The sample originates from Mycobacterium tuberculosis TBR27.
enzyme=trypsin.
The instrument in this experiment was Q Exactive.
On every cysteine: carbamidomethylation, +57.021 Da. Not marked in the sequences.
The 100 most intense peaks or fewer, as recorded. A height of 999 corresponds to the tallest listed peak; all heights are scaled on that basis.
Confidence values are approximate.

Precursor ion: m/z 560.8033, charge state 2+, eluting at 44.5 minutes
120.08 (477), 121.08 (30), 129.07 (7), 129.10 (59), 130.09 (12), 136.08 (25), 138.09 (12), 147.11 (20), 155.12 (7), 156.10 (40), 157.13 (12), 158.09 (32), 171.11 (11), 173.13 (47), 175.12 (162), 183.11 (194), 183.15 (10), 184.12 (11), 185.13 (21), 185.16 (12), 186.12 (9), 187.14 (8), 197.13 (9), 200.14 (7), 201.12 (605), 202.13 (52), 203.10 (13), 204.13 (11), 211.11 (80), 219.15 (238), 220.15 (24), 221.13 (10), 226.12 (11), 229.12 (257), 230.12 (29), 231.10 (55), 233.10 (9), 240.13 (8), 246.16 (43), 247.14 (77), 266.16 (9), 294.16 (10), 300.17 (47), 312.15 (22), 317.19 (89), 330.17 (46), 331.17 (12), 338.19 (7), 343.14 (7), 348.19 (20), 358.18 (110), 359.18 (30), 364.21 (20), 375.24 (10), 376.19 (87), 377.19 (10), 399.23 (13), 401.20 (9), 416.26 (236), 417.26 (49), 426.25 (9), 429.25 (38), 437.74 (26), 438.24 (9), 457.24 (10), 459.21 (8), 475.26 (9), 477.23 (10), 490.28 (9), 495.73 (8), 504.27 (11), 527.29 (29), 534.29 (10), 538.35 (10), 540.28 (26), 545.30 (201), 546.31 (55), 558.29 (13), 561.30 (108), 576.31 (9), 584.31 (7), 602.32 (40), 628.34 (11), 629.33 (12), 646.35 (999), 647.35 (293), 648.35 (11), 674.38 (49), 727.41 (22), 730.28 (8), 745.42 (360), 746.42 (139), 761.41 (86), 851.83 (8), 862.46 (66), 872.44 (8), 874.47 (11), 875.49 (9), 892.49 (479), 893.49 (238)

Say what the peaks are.
120.08 = imm(F); 121.08 = imm(F) iso1; 158.09 = y1-NH3+; 171.11 = internal VA; 175.12 = y1+; 201.12 = a2+; 202.13 = a2+ iso1; 203.10 = internal TE-CO; 211.11 = b2-H2O+; 219.15 = internal VF-CO; 220.15 = internal VF-CO iso1; 229.12 = b2+; 230.12 = b2+ iso1; 231.10 = internal TE; 246.16 = y2+; 247.14 = internal VF; 300.17 = y3-NH3+; 317.19 = y3+; 348.19 = a3+; 358.18 = b3-H2O+; 359.18 = b3-H2O+ iso1; 364.21 = y7-H2O++; 376.19 = b3+; 377.19 = b3+ iso1; 399.23 = y4-NH3+; 401.20 = internal TEVA; 416.26 = y4+; 417.26 = y4+ iso1; 437.74 = y8-H2O++; 438.24 = y8-H2O++ iso1; 457.24 = b4-H2O+; 475.26 = b4+; 477.23 = internal FVTE; 527.29 = y5-H2O+; 545.30 = y5+; 546.31 = y5+ iso1; 558.29 = b5-H2O+; 628.34 = y6-H2O+; 646.35 = y6+; 647.35 = y6+ iso1; 648.35 = y6+ iso2; 727.41 = y7-H2O+; 745.42 = y7+; 746.42 = y7+ iso1; 874.47 = y8-H2O+; 875.49 = y8-H2O+ iso1; 892.49 = y8+; 893.49 = y8+ iso1

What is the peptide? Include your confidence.
EVFVTEVAAR
How sure: near certain

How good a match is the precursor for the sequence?
Theory gives m/z 560.8035; the error is then -0.3 ppm.

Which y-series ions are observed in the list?
y1, y2, y3, y4, y5, y6, y7 and y8.